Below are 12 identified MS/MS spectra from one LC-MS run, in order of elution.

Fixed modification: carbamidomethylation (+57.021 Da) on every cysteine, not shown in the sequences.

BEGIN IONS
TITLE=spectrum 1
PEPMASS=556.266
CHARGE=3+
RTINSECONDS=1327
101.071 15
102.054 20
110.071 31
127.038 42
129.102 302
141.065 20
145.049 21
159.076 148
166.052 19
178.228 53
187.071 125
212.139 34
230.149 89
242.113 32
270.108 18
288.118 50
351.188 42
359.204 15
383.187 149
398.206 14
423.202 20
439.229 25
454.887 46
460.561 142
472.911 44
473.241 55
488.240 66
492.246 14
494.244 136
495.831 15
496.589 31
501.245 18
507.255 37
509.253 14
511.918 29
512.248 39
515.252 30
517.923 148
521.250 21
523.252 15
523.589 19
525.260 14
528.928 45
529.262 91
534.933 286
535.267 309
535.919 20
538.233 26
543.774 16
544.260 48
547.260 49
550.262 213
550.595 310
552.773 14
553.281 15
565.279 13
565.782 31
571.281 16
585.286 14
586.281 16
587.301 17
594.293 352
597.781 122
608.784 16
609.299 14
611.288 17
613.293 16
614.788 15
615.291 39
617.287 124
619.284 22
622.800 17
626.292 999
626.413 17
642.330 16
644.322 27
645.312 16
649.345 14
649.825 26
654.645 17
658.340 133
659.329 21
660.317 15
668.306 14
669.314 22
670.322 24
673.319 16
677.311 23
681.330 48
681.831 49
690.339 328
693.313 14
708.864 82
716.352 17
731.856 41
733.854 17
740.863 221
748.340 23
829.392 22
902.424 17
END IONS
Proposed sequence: DATKGTAQEARDRTM[Oxidation]
ID confidence: firm, 99%
Elemental formula: C64H111N23O27S; Matched intensity: 75%; Bonds covered: 11 of 14; Source protein: Predicted protein (LOC123446525, F2ECH4); Residues: 228-242; Measured neutral mass: 1665.776 Da; Residues whose order the peaks leave open: Q8-E9, A10-R11, R13-T14
Explained peaks:
101.071: immonium Q
102.054: immonium E
159.076: a2+
166.052: y1+
187.071: b2+
212.139: int TK-H2O
230.149: int TK
270.108: b3-H2O+
288.118: b3+
351.188: y6-CH4SO++
359.204: y3-CH4SO+
383.187: y6++
398.206: b4-H2O+
423.202: y3+
460.561: y12+++
473.241: b5+
494.244: y13+++
517.923: y14+++
534.933: p-CH4SO+++
535.267: p-CH4SO+++ isotope
538.233: y4+
547.260: y9++
550.262: p-H2O+++
550.595: p-NH3+++
565.279: b11++
565.782: y10-CH4SO++
594.293: y11-CH4SO++
597.781: y10++
617.287: y11-H2O++
622.800: b12++
626.292: y11++
645.312: b7+
658.340: y12-CH4SO++
677.311: y5-NH3+
681.330: y12-H2O++
681.831: y12-NH3++
690.339: y12++
708.864: y13-CH4SO++
731.856: y13-H2O++
740.863: y13++
748.340: y6-NH3+
902.424: b9+

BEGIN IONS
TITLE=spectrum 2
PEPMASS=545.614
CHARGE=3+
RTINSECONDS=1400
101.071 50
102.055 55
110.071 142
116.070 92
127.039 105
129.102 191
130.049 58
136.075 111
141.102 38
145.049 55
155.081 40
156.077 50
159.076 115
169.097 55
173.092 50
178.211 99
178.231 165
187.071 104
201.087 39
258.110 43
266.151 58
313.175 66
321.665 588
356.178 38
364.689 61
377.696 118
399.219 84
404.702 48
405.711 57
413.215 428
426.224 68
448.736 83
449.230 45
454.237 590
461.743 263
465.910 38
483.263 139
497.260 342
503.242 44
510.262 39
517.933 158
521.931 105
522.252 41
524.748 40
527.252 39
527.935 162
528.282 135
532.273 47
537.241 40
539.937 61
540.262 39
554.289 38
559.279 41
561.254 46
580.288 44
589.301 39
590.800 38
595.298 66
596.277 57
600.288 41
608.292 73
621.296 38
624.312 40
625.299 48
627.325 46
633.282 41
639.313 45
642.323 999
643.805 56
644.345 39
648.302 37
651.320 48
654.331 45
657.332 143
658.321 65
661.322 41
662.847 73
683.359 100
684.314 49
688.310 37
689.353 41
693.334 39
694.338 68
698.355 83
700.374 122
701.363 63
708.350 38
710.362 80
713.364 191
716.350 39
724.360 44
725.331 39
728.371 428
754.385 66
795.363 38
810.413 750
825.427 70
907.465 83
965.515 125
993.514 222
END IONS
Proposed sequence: KRQDEAPPAPPSREG
ID confidence: good, 90%
Elemental formula: C68H111N23O24; Matched intensity: 58%; Bonds covered: 5 of 14; Source protein: Predicted protein (LOC123397836, F2E8C1); Residues: 106-120; Measured neutral mass: 1633.820 Da; Residues whose order the peaks leave open: K1-E5, P10-G15
Explained peaks:
101.071: immonium Q
102.055: immonium E
141.102: int AP-CO
169.097: int AP
173.092: int EA-CO
187.071: y2-H2O+
201.087: int EA
266.151: int APP
321.665: y6++
356.178: b6-NH3++
364.689: b6++
404.702: b7-NH3++
405.711: y8++
413.215: b7++
454.237: y9++
461.743: b8++
497.260: b9++
539.937: p-NH3+++
624.312: y6-H2O+
625.299: y6-NH3+
642.323: y6+
657.332: b5+
700.374: a6+
710.362: b6-H2O+
713.364: y7+
728.371: b6+
810.413: y8+
825.427: b7+
907.465: y9+
965.515: a9+
993.514: b9+

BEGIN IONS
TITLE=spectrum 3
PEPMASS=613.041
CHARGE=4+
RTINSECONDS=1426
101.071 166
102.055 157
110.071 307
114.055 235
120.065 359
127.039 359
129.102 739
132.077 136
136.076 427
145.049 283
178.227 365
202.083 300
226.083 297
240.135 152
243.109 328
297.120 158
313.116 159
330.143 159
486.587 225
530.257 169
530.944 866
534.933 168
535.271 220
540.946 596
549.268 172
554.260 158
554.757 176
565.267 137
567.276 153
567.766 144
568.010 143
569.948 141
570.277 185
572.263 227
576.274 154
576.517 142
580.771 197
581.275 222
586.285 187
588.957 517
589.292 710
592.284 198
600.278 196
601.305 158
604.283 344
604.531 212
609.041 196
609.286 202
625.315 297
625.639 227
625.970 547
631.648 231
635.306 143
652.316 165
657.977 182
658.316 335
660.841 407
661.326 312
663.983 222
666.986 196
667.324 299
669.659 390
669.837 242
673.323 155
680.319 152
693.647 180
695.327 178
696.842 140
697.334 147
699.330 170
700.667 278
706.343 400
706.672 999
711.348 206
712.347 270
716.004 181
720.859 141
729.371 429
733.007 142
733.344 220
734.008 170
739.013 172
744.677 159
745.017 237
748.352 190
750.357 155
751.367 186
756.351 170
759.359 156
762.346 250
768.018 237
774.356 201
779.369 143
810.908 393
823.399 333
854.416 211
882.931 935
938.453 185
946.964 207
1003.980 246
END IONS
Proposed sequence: [Acetyl]-ASNQNQGSYHAGETKARTEEKT
ID confidence: firm, 99%
Elemental formula: C99H157N33O40; Matched intensity: 34%; Bonds covered: 12 of 21; Measured neutral mass: 2448.135 Da; Residues whose order the peaks leave open: G12-K21
Explained peaks:
101.071: immonium Q
102.055: y1-H2O+
110.071: immonium H
114.055: b1+
120.065: y1+
136.076: immonium Y
297.120: b3-H2O+
330.143: int SNQ
486.587: y13+++
540.946: y14+++
569.948: y15+++
570.277: y15+++ isotope
588.957: y16+++
589.292: y5-H2O+
625.315: y11++
631.648: y17+++
660.841: y12++
669.659: y18+++
712.347: y19+++
720.859: y13-NH3++
729.371: y13++
750.357: y20+++
779.369: y21+++
810.908: y14++
854.416: y15++
882.931: y16++
938.453: y17-NH3++
946.964: y17++
1003.980: y18++

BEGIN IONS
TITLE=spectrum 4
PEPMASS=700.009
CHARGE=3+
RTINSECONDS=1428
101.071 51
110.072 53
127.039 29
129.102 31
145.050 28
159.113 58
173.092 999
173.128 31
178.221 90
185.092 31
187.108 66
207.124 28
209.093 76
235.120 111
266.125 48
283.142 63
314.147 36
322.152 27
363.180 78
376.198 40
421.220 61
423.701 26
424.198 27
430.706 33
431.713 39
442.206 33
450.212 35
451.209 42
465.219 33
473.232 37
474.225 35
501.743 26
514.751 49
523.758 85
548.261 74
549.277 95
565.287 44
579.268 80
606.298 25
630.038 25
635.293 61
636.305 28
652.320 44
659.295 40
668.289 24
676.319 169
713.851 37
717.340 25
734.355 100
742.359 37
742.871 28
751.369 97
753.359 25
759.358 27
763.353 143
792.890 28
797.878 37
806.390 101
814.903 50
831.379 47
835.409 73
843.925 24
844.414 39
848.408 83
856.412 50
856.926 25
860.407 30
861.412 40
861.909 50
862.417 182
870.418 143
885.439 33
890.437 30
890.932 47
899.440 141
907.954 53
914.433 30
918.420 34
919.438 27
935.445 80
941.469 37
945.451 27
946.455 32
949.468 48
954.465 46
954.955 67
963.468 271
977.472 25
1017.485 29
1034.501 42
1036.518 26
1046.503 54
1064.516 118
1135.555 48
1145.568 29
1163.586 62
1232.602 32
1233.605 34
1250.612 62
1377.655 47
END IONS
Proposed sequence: VSPHQGQQTTVSPHQGQQPG
ID confidence: firm, 99%
Elemental formula: C87H136N30O31; Matched intensity: 67%; Bonds covered: 14 of 19; Measured neutral mass: 2097.005 Da; Residues whose order the peaks leave open: V1-S2, P3-H4, P13-H14, Q15-G16, P19-G20
Explained peaks:
101.071: immonium Q
110.072: immonium H
159.113: a2+
173.092: y2+
185.092: int SP
187.108: b2+
207.124: int PH-CO
235.120: int PH
266.125: int HQ
283.142: y3-H2O+
314.147: int QGQ
322.152: int SPH
363.180: int PHQ
421.220: b4+
431.713: b8++
442.206: int QGQQ
450.212: int SPHQ
451.209: int HQGQ
473.232: b9-H2O++
523.758: b10-H2O++
548.261: int PHQGQ
549.277: b5+
606.298: b6+
676.319: int PHQGQQ
717.340: b7-NH3+
734.355: b7+
742.871: b14++
797.878: b15-H2O++
831.379: y8-NH3+
835.409: b16++
844.414: b8-H2O+
848.408: y8+
862.417: b8+
890.437: b17-H2O++
890.932: b17-NH3++
899.440: b17++
918.420: y9-NH3+
935.445: y9+
945.451: b9-H2O+
946.455: b9-NH3+
954.465: b18-H2O++
954.955: b18-NH3++
963.468: b9+
1017.485: y10-NH3+
1034.501: y10+
1036.518: a10+
1046.503: b10-H2O+
1064.516: b10+
1135.555: y11+
1145.568: b11-H2O+
1163.586: b11+
1232.602: b12-H2O+
1233.605: b12-NH3+
1250.612: b12+

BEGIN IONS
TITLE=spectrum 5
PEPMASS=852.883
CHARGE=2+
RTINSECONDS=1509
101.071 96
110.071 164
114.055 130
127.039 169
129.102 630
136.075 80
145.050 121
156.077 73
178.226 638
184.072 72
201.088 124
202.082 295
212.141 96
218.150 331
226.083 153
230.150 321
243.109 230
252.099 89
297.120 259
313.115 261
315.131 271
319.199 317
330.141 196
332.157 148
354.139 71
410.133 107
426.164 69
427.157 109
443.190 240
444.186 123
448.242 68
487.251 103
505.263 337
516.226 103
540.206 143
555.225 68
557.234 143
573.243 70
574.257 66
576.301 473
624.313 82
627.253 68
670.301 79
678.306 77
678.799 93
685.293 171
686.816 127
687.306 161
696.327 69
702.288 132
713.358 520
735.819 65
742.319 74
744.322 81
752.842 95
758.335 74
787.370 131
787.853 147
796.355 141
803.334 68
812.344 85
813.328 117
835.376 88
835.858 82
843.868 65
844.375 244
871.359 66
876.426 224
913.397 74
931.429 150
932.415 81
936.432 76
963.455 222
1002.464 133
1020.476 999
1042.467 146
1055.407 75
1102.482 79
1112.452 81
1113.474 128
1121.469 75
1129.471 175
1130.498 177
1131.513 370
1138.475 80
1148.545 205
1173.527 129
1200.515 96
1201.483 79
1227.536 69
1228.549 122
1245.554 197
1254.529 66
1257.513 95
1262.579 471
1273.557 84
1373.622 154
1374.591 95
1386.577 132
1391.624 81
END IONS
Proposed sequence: [Acetyl]-ASNQNQGSYHAGETKA
ID confidence: firm, 99%
Elemental formula: C69H105N23O28; Matched intensity: 62%; Bonds covered: 14 of 15; Measured neutral mass: 1703.751 Da; Residues whose order the peaks leave open: K15-A16
Explained peaks:
101.071: immonium Q
110.071: immonium H
114.055: b1+
136.075: immonium Y
184.072: int SN-H2O
201.088: b2+
202.082: int SN
212.141: int TK-H2O
218.150: y2+
230.150: int TK
243.109: int NQ
297.120: b3-H2O+
315.131: b3+
319.199: y3+
330.141: int SNQ
426.164: b4-NH3+
443.190: b4+
444.186: int SNQN
448.242: y4+
487.251: y5-H2O+
505.263: y5+
540.206: b5-NH3+
557.234: b5+
576.301: y6+
685.293: b6+
686.816: y13-H2O++
687.306: y13-NH3++
696.327: y7-NH3+
713.358: y7+
742.319: b7+
744.322: b14++
752.842: y14++
787.853: y15-NH3++
796.355: y15++
844.375: p-NH3++
876.426: y8+
963.455: y9+
1002.464: y10-H2O+
1020.476: y10+
1112.452: b10-NH3+
1129.471: b10+
1131.513: y11-NH3+
1148.545: y11+
1200.515: b11+
1245.554: y12-NH3+
1262.579: y12+
1373.622: y13-NH3+
1386.577: b13+

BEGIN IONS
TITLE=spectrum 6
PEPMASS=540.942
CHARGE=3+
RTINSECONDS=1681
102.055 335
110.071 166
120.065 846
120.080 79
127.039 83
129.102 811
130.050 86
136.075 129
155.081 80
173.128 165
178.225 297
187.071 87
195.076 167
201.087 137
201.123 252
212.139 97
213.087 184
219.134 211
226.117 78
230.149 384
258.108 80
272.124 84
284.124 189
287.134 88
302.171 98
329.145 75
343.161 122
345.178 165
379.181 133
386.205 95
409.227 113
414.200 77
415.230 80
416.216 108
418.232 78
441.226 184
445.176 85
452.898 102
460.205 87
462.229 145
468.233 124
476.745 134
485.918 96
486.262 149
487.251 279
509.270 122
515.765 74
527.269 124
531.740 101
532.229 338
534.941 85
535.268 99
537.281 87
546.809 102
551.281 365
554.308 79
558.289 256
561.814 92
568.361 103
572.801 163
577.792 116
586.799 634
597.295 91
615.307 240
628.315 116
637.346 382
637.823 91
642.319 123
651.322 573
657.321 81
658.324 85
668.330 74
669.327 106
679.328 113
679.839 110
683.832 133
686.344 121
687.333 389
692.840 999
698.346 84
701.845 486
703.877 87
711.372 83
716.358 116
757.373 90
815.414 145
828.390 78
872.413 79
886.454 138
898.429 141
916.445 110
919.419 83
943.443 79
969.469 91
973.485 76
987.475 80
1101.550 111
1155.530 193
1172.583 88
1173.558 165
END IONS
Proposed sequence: TKDAAAEKASGAAETVT
ID confidence: firm, 99%
Elemental formula: C66H113N19O28; Matched intensity: 49%; Bonds covered: 15 of 16; Source protein: Predicted protein (LOC123439795, F2E9C4); Residues: 192-208; Measured neutral mass: 1619.804 Da; Residues whose order the peaks leave open: T1-K2
Explained peaks:
102.055: y1-H2O+
120.065: y1+
187.071: int DA
201.087: int AE
201.123: y2-H2O+
212.139: b2-H2O+
219.134: y2+
230.149: b2+
258.108: int DAA
272.124: int AAE
287.134: int ASGA
302.171: y3-H2O+
329.145: int DAAA
343.161: int AAAE
345.178: b3+
386.205: int KDAA
416.216: b4+
487.251: b5+
515.765: b11++
534.941: p-H2O+++
535.268: p-NH3+++
551.281: b12++
558.289: b6+
577.792: b13-H2O++
586.799: b13++
642.319: b14-H2O++
651.322: b14++
669.327: b7-H2O+
687.333: b7+
692.840: b15-H2O++
701.845: b15++
815.414: b8+
886.454: b9+
973.485: b10+
1101.550: b12+
1172.583: b13+

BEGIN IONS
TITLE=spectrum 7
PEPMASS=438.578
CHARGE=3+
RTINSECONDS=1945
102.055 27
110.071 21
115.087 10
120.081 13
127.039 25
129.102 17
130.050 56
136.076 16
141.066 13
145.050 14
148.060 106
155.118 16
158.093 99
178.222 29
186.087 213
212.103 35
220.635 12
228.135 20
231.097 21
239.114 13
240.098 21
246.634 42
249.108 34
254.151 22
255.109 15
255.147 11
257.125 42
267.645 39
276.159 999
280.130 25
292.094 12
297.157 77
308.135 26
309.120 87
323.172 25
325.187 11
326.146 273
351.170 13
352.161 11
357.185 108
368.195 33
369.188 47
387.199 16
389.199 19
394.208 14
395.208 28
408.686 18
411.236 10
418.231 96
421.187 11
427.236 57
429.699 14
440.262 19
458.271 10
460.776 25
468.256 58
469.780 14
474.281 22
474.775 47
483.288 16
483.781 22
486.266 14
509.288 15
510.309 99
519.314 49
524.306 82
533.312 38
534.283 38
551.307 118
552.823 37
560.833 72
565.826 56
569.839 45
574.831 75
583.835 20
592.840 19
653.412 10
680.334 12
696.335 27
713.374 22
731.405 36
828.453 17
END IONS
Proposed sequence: ETRVPGGRIVTE
ID confidence: firm, 99%
Elemental formula: C55H96N18O19; Matched intensity: 23%; Bonds covered: 9 of 11; Source protein: Predicted protein (LOC123446998, F2EC88); Residues: 139-150; Measured neutral mass: 1312.712 Da; Residues whose order the peaks leave open: G6-R8
Explained peaks:
102.055: a1+
130.050: y1-H2O+
148.060: y1+
212.103: int PGG
231.097: b2+
249.108: y2+
254.151: int VPG
369.188: b3-H2O+
387.199: b3+
418.231: b8-H2O++
427.236: b8++
458.271: a4+
468.256: b4-H2O+
474.775: b9-H2O++
483.781: b9++
486.266: b4+
524.306: b10-H2O++
533.312: b10++
574.831: b11-H2O++
583.835: b11++
592.840: y11++
680.334: b7-NH3+
731.405: y7+
828.453: y8+

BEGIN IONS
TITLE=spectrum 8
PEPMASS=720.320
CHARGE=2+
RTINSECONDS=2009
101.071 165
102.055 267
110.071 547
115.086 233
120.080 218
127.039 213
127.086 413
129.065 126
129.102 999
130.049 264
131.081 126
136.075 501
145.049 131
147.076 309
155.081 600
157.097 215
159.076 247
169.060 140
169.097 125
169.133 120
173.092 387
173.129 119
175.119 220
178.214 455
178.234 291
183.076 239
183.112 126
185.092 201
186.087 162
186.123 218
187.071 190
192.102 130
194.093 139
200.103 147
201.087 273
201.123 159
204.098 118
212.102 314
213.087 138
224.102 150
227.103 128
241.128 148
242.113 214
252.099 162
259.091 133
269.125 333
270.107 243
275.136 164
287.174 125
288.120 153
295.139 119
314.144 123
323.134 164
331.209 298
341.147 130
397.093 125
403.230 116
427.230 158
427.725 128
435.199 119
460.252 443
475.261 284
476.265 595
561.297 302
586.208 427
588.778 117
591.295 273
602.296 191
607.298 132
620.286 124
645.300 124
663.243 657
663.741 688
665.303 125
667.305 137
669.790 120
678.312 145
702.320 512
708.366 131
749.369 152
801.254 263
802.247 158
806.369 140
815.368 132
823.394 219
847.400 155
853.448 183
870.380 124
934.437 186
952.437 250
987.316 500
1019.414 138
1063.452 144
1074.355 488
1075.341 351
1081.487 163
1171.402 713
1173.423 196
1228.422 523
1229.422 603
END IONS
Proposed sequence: EASAEEDFTGKAGQ
ID confidence: firm, 99%
Elemental formula: C59H90N16O26; Matched intensity: 23%; Bonds covered: 12 of 13; Measured neutral mass: 1438.625 Da; Residues whose order the peaks leave open: E1-A2
Explained peaks:
101.071: immonium Q
102.055: a1+
120.080: immonium F
129.065: y1-H2O+
130.049: y1-NH3+
147.076: y1+
173.092: a2+
183.076: b2-H2O+
186.087: y2-H2O+
187.071: y2-NH3+
201.087: b2+
204.098: y2+
270.107: b3-H2O+
275.136: y3+
287.174: int TGK
288.120: b3+
341.147: b4-H2O+
403.230: y4+
460.252: y5+
561.297: y6+
620.286: y12++
708.366: y7+
806.369: y8-NH3+
823.394: y8+
934.437: y9-H2O+
952.437: y9+
1081.487: y10+

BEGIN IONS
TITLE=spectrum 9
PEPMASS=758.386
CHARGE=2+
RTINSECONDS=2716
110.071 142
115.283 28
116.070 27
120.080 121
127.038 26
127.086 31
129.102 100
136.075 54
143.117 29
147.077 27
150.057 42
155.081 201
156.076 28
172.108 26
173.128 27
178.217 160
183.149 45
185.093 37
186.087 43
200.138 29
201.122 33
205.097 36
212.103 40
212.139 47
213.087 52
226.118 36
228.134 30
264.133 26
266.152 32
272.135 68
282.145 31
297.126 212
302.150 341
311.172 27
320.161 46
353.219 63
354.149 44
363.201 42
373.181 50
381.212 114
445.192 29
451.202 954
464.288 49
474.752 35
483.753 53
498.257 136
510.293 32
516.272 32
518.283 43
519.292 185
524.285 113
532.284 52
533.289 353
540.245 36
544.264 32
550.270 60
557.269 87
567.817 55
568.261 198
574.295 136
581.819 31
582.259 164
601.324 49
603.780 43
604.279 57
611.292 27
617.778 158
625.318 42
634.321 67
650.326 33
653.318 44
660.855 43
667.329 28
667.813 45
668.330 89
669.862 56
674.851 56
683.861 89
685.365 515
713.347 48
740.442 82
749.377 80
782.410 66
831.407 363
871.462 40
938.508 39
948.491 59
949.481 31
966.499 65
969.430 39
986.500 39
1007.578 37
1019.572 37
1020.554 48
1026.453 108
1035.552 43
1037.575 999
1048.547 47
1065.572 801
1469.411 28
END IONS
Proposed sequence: RDTPSKPPSVPGFM
ID confidence: firm, 99%
Elemental formula: C67H106N18O20S; Matched intensity: 64%; Bonds covered: 10 of 13; Measured neutral mass: 1514.757 Da; Residues whose order the peaks leave open: R1-D2, P4-S5, P8-S9
Explained peaks:
120.080: immonium F
127.086: int PG-CO
150.057: y1+
155.081: int PG
185.093: int PS
205.097: int GF
264.133: int PPS-H2O
272.135: b2+
282.145: int PPS
297.126: y2+
302.150: int PGF
354.149: y3+
373.181: b3+
381.212: int PPSV
451.202: y4+
474.752: b9-H2O++
483.753: b9++
524.285: b10-H2O++
533.289: b10++
540.245: b5-NH3+
550.270: y5+
557.269: b5+
581.819: b11++
601.324: b12-H2O++
668.330: b6-NH3+
674.851: b13-H2O++
683.861: b13++
685.365: b6+
749.377: p-H2O++
782.410: b7+
831.407: y8+
938.508: a9+
948.491: b9-H2O+
949.481: b9-NH3+
966.499: b9+
1037.575: a10+
1048.547: b10-NH3+
1065.572: b10+

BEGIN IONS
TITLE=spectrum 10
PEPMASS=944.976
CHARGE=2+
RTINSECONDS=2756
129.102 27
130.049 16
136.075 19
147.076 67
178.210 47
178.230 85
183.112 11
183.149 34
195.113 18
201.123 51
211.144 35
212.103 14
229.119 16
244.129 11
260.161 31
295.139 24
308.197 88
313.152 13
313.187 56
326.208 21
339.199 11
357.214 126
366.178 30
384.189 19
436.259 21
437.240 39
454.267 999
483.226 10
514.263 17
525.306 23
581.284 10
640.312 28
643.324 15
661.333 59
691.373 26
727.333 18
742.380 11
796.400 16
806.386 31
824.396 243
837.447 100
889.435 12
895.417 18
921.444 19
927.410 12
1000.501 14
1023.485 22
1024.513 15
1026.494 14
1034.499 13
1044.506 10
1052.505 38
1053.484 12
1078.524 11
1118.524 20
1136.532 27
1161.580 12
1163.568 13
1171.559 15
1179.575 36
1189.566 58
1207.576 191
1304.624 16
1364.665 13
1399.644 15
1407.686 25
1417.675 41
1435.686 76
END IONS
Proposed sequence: EVPSKGGSFYPGGTAPPLQ
ID confidence: firm, 99%
Elemental formula: C86H129N21O27; Matched intensity: 62%; Bonds covered: 9 of 18; Measured neutral mass: 1887.937 Da; Residues whose order the peaks leave open: E1-V2, P3-S8, P11-T14
Explained peaks:
130.049: y1-NH3+
136.075: immonium Y
147.076: y1+
183.149: int PL-CO
195.113: int PP
201.123: a2+
211.144: int PL
212.103: int PGG
229.119: b2+
260.161: y2+
308.197: int PPL
313.152: int PGGT
313.187: int PSK
357.214: y3+
384.189: int PGGTA
436.259: y4-H2O+
437.240: y4-NH3+
454.267: y4+
514.263: int PSKGGS
525.306: y5+
742.380: b8+
837.447: y9+
889.435: b9+
1000.501: y10+
1024.513: a10+
1034.499: b10-H2O+
1052.505: b10+
1407.686: a15+
1417.675: b15-H2O+
1435.686: b15+

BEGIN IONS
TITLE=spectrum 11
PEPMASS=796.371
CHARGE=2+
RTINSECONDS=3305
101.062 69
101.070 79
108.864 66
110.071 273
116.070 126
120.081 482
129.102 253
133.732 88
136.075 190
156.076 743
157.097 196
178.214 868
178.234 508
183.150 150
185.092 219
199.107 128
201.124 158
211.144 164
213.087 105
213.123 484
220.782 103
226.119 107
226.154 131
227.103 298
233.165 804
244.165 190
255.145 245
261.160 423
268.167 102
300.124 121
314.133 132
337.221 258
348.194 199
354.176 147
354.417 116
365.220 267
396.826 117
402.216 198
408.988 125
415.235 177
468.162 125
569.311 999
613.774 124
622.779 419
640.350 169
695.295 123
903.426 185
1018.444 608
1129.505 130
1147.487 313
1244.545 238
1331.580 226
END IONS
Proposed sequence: FISPEDGSEDLFVH
ID confidence: firm, 99%
Elemental formula: C72H102N16O25; Matched intensity: 49%; Bonds covered: 8 of 13; Source protein: Predicted protein (F2DD34); Residues: 20-33; Measured neutral mass: 1590.727 Da; Residues whose order the peaks leave open: F1-I2, G7-L11
Explained peaks:
110.071: immonium H
120.081: immonium F
156.076: y1+
157.097: int SP-CO
185.092: int SP
199.107: int PE-CO
201.124: int IS
227.103: int PE
233.165: a2+
255.145: y2+
261.160: b2+
348.194: b3+
402.216: y3+
613.774: y11-H2O++
622.779: y11++
903.426: y8+
1018.444: y9+
1147.487: y10+
1244.545: y11+
1331.580: y12+

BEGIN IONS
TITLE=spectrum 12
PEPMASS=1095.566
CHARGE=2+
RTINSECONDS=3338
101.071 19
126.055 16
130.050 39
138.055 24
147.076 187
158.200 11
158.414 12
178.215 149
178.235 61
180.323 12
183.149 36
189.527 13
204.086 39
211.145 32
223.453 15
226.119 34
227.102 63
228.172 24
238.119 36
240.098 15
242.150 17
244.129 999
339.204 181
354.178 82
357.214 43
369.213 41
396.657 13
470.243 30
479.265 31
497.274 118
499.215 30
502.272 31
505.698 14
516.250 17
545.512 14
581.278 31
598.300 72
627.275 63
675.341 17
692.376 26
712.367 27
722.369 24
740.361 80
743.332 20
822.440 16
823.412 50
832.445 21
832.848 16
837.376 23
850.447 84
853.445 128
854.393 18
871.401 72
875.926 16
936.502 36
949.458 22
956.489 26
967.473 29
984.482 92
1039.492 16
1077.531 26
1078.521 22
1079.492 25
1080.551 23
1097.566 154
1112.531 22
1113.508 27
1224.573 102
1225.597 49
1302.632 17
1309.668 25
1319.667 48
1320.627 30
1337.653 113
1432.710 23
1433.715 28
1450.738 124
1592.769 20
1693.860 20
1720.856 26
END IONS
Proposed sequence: ASPLQPQQPFPQGSEQIIPQ
ID confidence: firm, 99%
Elemental formula: C98H152N26O31; Matched intensity: 61%; Bonds covered: 9 of 19; Source protein: C hordein (I6TEV8); Residues: 225-244; Measured neutral mass: 2189.117 Da; Residues whose order the peaks leave open: A1-L4, P6-Q8, P9-Q12, G13-E15
Explained peaks:
101.071: immonium Q
130.050: y1-NH3+
147.076: y1+
183.149: int PL-CO
211.145: int PL
226.119: y2-H2O+
227.102: y2-NH3+
238.119: b3-H2O+
242.150: int LQ
244.129: y2+
339.204: y3-H2O+
354.178: int QPQ
357.214: y3+
369.213: b4+
470.243: int QPFP
479.265: b5-H2O+
497.274: b5+
499.215: int PQGSE
598.300: int PQQPF
627.275: int PQGSEQ
692.376: int PLQPQQ
832.445: b8-H2O+
850.447: b8+
853.445: y8-H2O+
1077.531: b10-NH3+
1302.632: b12-NH3+
1319.667: b12+
1450.738: y13-H2O+
1592.769: b15+
1693.860: y15+
1720.856: b16+

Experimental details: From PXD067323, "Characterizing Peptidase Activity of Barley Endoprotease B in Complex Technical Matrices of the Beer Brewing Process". Species in the dataset: Hordeum vulgare subsp. vulgare and Komagataella phaffii. The study characterises the cleavage specificity of recombinant barley endoprotease B, secreted by Komagataella phaffii, in four brewing matrices (raw barley, malt, wort and beer). Matrix extracts were incubated in triplicate with the enzyme or with water as a reference. Released peptides were analysed by peptidomics to derive cleavage motifs and gluten peptide hydrolysis. Barley, malt, wort and beer extracts buffer-exchanged (10 kDa), incubated with r-HvEPB or water (42 °C, 24 h), heat-inactivated; <10 kDa peptidome permeate collected, dried; LC-MS/MS on Orbitrap Fusion Lumos. The samples were not digested with a protease. Spectra were recorded on Orbitrap Fusion Lumos using HCD fragmentation.